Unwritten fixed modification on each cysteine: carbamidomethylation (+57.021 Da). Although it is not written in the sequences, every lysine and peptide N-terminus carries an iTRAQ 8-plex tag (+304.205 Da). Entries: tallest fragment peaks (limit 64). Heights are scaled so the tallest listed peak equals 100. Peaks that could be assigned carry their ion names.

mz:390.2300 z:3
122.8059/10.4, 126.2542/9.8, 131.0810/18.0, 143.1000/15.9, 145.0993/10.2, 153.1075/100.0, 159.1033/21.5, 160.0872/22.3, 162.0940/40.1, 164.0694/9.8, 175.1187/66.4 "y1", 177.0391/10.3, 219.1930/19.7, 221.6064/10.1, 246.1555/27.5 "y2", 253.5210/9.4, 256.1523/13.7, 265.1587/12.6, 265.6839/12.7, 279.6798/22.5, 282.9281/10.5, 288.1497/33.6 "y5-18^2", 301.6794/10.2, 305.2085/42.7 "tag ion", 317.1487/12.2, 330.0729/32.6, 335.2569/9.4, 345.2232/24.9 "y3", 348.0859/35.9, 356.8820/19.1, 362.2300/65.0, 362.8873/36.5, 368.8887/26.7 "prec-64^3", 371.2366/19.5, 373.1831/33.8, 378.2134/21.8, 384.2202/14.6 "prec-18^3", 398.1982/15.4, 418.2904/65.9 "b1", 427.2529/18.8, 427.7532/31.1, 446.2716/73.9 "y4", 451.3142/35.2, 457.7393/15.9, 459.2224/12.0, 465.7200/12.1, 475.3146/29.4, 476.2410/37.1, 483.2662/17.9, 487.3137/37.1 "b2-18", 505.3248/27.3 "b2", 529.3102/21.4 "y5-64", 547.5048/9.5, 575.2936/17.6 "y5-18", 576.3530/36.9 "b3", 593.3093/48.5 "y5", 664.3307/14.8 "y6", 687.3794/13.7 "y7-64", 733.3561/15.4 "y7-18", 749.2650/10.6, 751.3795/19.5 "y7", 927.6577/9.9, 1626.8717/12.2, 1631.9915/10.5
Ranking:
* ISAM(ox)TVAR | very likely, 90%
PTMs: oxidation on M4
Theoretical neutral mass: 1167.6588 Da
Share of listed intensity explained: 40%
Precursor neutral mass: 1167.668 Da
Residues the ladder does not order: none

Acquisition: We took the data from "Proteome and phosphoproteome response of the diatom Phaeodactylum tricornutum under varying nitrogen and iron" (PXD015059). Organism(s): Phaeodactylum tricornutum. The diatom Phaeodactylum tricornutum was grown under varying iron levels over a diel cycle, or under short-term nitrogen changes with different nitrogen sources. The proteome and phosphoproteome were profiled with iTRAQ labelling to find phosphorylation changes tied to nutrient status. The sample: material: cells; fraction: fraction 2. Spectrometer: LTQ Orbitrap Velos.